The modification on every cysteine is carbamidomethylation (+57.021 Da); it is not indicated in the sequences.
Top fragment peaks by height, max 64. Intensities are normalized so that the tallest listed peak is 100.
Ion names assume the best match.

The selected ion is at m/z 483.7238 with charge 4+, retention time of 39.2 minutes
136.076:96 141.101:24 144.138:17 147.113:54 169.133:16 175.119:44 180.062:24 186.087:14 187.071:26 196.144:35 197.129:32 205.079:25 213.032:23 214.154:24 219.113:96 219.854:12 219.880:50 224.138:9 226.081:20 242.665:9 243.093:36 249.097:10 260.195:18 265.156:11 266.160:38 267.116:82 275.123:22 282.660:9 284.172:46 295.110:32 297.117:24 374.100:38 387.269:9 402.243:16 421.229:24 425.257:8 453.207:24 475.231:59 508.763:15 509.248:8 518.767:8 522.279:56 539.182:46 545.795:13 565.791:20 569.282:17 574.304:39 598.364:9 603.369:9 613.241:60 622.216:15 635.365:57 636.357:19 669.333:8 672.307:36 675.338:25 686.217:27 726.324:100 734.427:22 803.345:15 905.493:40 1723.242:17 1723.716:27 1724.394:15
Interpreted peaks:
* 147.113 = y1 +K
* 284.172 = y2 +H
* 421.229 = y3 +H
* 522.279 = y4 +T
* 635.365 = y5 +L
* 734.427 = y6 +V
* 905.493 = y8 +GN
* 545.795 = y10++ +GQ
* 574.304 = y11++ +G
* 295.110 = b2 +YM
* 539.182 = b4 +ED
* 686.217 = b5 +M(ox)
* 266.160 = y2-H2O
* 508.763 = y9-NH3++
* 565.791 = y11-NH3++
* 622.216 = b5-CH4SO
* 267.116 = a2
* 136.076 = Y immonium
Ranking:
1. YMEDM(ox)VGGQGNVLTHHK: 99%
Monoisotopic mass: 1930.8666 Da | Protein: Proline dehydrogenase 1, mitochondrial (slgA, Q04499) | Residues: 331-347 | Taxon: Drosophila melanogaster

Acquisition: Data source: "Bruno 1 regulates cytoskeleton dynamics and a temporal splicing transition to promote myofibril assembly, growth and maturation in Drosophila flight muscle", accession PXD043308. Sampled organism(s): Drosophila melanogaster. Experimental condition: material: flight muscle. Protein cleavage by trypsin. The instrument was Q Exactive HF, and the fragmentation method was HCD.